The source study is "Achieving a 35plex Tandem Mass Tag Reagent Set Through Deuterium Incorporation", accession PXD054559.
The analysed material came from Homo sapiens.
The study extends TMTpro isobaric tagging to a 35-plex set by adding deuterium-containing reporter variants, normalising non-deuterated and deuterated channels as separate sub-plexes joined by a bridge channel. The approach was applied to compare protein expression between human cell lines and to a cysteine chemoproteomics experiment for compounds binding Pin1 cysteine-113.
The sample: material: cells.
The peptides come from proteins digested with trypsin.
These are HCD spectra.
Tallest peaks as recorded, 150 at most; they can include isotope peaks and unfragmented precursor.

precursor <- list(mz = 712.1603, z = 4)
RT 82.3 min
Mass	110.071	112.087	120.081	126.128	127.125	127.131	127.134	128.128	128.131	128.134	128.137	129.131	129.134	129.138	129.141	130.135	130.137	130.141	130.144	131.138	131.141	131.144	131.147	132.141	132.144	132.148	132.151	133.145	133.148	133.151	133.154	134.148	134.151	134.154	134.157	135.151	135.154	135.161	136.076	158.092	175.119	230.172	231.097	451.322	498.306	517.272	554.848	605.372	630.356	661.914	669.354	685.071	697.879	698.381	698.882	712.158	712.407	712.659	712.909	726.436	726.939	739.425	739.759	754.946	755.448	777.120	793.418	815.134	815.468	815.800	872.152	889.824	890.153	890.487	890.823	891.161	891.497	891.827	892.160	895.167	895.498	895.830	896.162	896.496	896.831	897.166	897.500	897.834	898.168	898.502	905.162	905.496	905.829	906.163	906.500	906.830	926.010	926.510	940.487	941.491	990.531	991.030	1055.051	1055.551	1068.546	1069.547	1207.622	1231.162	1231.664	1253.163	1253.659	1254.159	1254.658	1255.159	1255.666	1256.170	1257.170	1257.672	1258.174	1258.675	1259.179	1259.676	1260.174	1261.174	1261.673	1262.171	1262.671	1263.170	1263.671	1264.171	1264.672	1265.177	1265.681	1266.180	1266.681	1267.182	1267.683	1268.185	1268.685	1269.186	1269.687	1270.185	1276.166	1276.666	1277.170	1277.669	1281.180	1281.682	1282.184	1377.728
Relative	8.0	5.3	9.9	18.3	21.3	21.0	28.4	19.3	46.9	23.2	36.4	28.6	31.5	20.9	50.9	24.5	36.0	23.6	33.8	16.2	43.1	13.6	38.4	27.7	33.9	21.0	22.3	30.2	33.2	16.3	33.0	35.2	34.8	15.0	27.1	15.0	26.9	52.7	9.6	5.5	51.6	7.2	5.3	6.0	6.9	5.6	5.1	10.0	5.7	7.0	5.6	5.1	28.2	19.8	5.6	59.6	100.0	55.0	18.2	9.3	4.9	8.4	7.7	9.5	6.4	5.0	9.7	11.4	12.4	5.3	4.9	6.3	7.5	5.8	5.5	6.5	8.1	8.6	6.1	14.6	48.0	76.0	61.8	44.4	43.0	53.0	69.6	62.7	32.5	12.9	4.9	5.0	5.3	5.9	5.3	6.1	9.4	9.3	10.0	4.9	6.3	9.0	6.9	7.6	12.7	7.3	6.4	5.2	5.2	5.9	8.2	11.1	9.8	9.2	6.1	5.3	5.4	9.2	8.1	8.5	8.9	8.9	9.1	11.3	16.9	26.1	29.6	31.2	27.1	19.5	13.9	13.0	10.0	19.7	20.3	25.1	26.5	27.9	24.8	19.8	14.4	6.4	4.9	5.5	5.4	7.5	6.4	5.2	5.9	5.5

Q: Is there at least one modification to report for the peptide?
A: Yes, this peptide has a TMTpro tag on the N-terminus and a TMTpro tag on K1.

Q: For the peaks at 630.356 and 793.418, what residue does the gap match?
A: gap=163.062; residue=tyrosine (Y); residue mass=163.063

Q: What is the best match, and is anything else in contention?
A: (tmtpro)-K(tmtpro)EELTLEGIRQFYINVER
How sure: high
Also possible: none

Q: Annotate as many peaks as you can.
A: 712.41 (precursor++++ isotope); 712.16 (precursor++++); 712.66 (precursor++++ 2nd isotope); 135.16 (reporter); 175.12 (y1); 129.14 (reporter); 128.13 (reporter); 131.14 (reporter); 131.15 (reporter); 128.14 (reporter); 130.14 (reporter); 134.15 (reporter); 134.15 (reporter); 132.14 (reporter); 130.14 (reporter); 133.15 (reporter); 133.15 (reporter); 129.13 (reporter); 133.15 (reporter); 129.13 (reporter); 127.13 (reporter); 697.88 (y11++); 132.14 (reporter); 134.16 (reporter); 135.15 (reporter); 130.14 (reporter); 130.14 (reporter); 128.13 (reporter); 132.15 (reporter); 127.13 (reporter); 132.15 (reporter); 127.13 (reporter); 129.14 (reporter); 698.38 (y11++ isotope); 128.13 (reporter); 126.13 (reporter); 712.91 (precursor++++ 3rd isotope); 133.15 (reporter); 131.14 (reporter); 134.15 (reporter); 135.15 (reporter); 131.14 (reporter); 1068.55 (y8); 815.47 (b15+++ isotope); 815.13 (b15+++); 605.37 (b5++); 940.49 (y7); 120.08 (immonium F); 793.42 (y6); 136.08 (immonium Y); 754.95 (b8++); 926.01 (y15++); 926.51 (y15++ isotope); 726.44 (b7++); 991.03 (y16++ isotope); 739.43 (b13+++); 739.76 (b13+++ isotope); 1055.55 (y17++ isotope); 1069.55 (y8 isotope); 661.91 (b6++); 1055.05 (y17++); 498.31 (b3++); 1207.62 (y9-NH3); 755.45 (b8++ isotope); 990.53 (y16++); 630.36 (y5); 517.27 (y4); 698.88 (y11++ 2nd isotope); 1377.73 (y11-NH3); 158.09 (y1-NH3); 815.80 (b15+++ 2nd isotope); 112.09 (immonium R-NH3); 554.85 (b4++); 685.07 (b12+++); 777.12 (b14+++); 726.94 (b7++ isotope); 941.49 (y7 isotope)

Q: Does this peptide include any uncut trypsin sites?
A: 2: after K1 and R10.

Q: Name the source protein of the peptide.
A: Eukaryotic initiation factor 4A-I (EIF4A1, P60842), residues 238 to 255.

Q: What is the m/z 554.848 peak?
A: Identity of m/z 554.848: b4++ - the first 4 residues (KEEL), charge 2+.